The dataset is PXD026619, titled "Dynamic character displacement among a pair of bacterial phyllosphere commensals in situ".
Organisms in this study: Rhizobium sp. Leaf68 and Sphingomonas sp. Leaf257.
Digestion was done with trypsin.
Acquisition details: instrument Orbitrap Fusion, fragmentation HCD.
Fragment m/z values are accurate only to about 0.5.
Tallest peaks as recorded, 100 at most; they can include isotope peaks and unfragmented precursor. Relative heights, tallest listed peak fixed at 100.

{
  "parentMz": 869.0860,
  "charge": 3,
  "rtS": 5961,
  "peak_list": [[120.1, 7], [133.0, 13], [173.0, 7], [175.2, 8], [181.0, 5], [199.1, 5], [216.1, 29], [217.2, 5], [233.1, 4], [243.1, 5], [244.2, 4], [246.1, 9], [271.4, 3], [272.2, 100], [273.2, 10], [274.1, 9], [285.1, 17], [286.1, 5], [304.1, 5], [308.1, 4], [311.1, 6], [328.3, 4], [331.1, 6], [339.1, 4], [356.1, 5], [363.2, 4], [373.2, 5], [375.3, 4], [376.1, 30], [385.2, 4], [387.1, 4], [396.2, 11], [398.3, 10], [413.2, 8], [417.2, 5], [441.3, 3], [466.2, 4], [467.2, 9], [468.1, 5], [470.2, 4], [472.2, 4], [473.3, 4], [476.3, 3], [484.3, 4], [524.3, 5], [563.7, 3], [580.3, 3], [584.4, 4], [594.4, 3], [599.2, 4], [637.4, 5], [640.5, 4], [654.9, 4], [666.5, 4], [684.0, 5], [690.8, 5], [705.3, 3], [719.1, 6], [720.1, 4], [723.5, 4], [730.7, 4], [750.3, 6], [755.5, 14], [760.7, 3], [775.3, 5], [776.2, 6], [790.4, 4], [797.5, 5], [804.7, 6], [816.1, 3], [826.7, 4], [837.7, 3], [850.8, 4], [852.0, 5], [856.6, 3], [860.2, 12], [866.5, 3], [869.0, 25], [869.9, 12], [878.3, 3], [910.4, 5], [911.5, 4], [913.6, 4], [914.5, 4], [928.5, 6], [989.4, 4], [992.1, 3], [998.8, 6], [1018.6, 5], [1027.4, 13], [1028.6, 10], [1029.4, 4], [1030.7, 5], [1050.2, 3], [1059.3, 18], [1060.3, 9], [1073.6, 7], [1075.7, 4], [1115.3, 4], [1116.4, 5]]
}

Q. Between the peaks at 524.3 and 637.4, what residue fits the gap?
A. Peak-to-peak difference 113.1; matches leucine or isoleucine (L/I), residue mass 113.1.

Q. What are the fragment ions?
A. y1 +R (175.2); y2 +P (272.2); y3 +D (387.1); y4 +H (524.3); y5 +I (637.4); y20²⁺ (1059.3); b2 +SQ (216.1); b3 +C(+57.02) (376.1); b2-NH3 (199.1); b4-NH3 (472.2); a10 (1027.4); imm F (120.1)

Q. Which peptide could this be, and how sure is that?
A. SQC(+57.02)LGGM(+15.99)TFGIGTALTEDLIHDPR (99%)

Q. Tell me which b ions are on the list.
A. b2 and b3.

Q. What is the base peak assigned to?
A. Ion y2 is the peak at m/z 272.2: the last 2 residues (PR), charge 1+.

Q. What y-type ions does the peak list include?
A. y1, y2, y3, y4, y5 and y20.

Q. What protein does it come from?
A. Xanthine dehydrogenase family protein molybdopterin-binding subunit (N4G62_02770, A0ABU5LM02, Sphingomonas sanguinis), residues 639 to 662 (not unique: other genes encoding it, 2).